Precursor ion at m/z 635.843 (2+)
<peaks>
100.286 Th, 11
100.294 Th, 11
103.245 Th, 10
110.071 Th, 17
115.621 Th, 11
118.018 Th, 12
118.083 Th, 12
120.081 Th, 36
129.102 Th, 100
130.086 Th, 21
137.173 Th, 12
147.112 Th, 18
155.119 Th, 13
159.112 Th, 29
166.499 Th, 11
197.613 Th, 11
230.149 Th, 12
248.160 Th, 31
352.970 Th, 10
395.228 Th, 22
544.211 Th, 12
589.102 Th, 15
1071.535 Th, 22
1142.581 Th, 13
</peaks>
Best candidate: KAFNQSSIFTK
Match confidence: confident
Alternative assignments: none in contention
Mods: none
Intensity explained: 58%
Bonds covered: 5 of 10
Protein: Zinc finger protein 92 (ZNF92, Q03936)
Residues: 488-498
Species: Homo sapiens
Measured neutral mass: 1269.671 Da
Order taken from the database: F3-I8
Annotation: [(120.081, "immonium F"), (129.102, "y1-H2O"), (130.086, "y1-NH3"), (147.112, "y1"), (230.149, "y2-H2O"), (248.160, "y2"), (395.228, "y3"), (1071.535, "y9"), (1142.581, "y10")]

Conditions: Origin (species): Homo sapiens. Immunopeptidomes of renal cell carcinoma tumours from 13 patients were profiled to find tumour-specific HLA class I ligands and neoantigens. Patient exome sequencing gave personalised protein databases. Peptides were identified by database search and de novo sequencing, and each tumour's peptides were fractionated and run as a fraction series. Peptides analyzed as is, no protease digest. The instrument in this experiment was Q Exactive HF.